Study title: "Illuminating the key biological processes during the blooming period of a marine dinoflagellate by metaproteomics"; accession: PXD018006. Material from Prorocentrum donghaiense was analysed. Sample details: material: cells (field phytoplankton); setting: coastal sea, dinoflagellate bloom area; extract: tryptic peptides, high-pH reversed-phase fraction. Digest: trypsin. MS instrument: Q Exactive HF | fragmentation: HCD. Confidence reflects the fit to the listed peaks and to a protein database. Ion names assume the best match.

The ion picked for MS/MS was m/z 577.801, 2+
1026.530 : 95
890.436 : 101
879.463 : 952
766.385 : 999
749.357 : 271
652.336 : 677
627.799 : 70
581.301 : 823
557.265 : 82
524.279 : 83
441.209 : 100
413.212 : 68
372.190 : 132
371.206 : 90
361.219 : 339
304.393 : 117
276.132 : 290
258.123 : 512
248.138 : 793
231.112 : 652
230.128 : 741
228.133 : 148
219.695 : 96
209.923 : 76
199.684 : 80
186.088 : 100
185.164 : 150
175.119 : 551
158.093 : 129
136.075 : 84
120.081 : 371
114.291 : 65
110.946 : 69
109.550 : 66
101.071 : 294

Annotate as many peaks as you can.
[(175.12, "y1+"), (361.22, "y3+"), (524.28, "y4+"), (581.30, "y5+"), (652.34, "y6+"), (766.39, "y7+"), (879.46, "y8+"), (1026.53, "y9+"), (276.13, "b2+"), (158.09, "y1-NH3+"), (749.36, "y7-NH3+"), (258.12, "b2-H2O+"), (371.21, "b3-H2O+"), (372.19, "b3-NH3+"), (557.27, "b5-NH3+"), (101.07, "a1+"), (248.14, "a2+"), (186.09, "int NA"), (228.13, "int LN"), (120.08, "imm. F"), (136.08, "imm. Y")]

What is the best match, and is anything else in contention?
{"QFLNAGYSVR": "almost certain"}

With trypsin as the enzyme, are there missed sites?
Zero.

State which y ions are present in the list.
y1, y3, y4, y5, y6, y7, y8 and y9.

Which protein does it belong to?
NmrA-like domain-containing protein (PCOR1329_LOCUS66937, A0ABN9WJZ2, Prorocentrum cordatum), residues 161 to 170.